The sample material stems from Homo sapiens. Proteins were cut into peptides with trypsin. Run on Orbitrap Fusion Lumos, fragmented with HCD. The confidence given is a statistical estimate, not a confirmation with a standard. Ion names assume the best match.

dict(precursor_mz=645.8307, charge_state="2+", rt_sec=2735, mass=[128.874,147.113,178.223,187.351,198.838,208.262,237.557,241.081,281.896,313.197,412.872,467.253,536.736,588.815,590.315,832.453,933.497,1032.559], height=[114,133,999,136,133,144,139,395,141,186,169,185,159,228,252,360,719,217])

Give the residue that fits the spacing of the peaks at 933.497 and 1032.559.
They sit 99.062 apart, and that matches valine (V) (residue mass 99.068).

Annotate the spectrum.
* 147.113 = y1
* 590.315 = y5
* 832.453 = y6
* 933.497 = y7
* 467.253 = y7^2+
* 1032.559 = y8
* 241.081 = b2-18

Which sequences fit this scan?
* [Acetyl]-SEVTK[GG]NSLEK: 99%

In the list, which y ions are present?
y1, y5, y6, y7 and y8.

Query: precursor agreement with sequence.
Compared with the calculated m/z (645.8304), the error amounts to +0.4 ppm.